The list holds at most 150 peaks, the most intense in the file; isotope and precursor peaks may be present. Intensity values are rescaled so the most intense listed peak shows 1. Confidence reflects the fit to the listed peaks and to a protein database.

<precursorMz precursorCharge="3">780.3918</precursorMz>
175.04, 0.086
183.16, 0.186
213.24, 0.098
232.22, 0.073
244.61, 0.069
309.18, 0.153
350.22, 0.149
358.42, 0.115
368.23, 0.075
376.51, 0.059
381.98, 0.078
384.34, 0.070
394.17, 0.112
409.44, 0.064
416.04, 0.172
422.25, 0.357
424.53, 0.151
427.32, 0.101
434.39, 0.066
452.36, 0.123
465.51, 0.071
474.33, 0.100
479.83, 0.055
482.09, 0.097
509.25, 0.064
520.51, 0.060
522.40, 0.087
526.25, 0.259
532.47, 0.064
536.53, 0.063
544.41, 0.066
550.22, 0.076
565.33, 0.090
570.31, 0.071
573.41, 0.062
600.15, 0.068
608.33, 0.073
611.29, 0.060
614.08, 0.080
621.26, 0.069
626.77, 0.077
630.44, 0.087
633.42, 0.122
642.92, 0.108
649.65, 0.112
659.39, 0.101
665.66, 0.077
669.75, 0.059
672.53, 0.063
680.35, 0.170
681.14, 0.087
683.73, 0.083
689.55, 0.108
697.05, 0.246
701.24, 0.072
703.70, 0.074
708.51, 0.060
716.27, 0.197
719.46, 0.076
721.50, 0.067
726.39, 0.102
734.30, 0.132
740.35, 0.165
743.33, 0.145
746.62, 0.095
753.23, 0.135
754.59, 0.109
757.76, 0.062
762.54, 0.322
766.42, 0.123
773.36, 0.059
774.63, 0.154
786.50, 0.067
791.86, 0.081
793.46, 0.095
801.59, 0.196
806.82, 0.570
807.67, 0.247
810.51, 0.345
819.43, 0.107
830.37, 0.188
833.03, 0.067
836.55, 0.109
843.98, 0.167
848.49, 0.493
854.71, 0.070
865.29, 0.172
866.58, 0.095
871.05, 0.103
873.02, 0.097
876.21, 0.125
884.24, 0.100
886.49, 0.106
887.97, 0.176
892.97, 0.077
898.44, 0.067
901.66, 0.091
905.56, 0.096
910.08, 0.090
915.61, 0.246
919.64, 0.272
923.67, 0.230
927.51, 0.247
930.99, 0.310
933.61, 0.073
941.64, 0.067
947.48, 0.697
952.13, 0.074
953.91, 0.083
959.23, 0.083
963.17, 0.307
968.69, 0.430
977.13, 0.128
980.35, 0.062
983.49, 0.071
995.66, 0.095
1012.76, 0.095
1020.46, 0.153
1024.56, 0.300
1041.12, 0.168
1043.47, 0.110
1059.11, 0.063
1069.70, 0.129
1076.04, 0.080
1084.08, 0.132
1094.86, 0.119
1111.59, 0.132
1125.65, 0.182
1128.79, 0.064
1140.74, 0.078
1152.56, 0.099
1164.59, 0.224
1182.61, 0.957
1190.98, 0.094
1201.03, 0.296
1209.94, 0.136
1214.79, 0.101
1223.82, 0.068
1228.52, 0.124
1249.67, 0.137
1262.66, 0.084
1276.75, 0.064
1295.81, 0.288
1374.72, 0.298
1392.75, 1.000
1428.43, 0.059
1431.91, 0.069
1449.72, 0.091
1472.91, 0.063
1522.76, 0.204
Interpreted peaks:
- 452.36: y4
- 810.51: y7
- 1024.56: y9
- 1125.65: y10
- 1182.61: y11
- 1295.81: y12
- 1392.75: y13
- 697.05: y13(2+)
- 746.62: y14(2+)
- 309.18: b3
- 422.25: b4
- 848.49: b9
- 947.48: b10
- 474.33: b10(2+)
- 434.39: y4-H2O
- 774.63: p-H2O(3+)
Peptide: [Carbamidomethyl]-GGHIPGASNVPIGTTLNEDGTFK
Certainty: 0.40
Close rivals: GGH[Carbamidomethyl]IPGASNVPIGTTLNEDGTFK (prob. 0.35)
The fragments leave the site open.

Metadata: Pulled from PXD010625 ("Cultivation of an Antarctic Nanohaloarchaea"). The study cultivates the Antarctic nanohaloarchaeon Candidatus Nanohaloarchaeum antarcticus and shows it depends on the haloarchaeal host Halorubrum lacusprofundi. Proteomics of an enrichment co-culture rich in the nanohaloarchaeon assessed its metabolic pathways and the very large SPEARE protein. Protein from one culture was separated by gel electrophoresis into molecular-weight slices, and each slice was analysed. Conditions of this sample: run type: fraction series; organism: Candidatus Nanohaloarchaeum antarcticus with Halorubrum lacusprofundi (enrichment co-culture); material: cells (whole cell protein extract); extract: SDS-PAGE gel slice, in-gel trypsin digest; fraction: gel slice below 52 kDa. The enzyme used for digestion was trypsin. Mass spectrometer: Orbitrap Fusion Lumos. Low-resolution MS/MS; allow 0.5 m/z on fragment masses.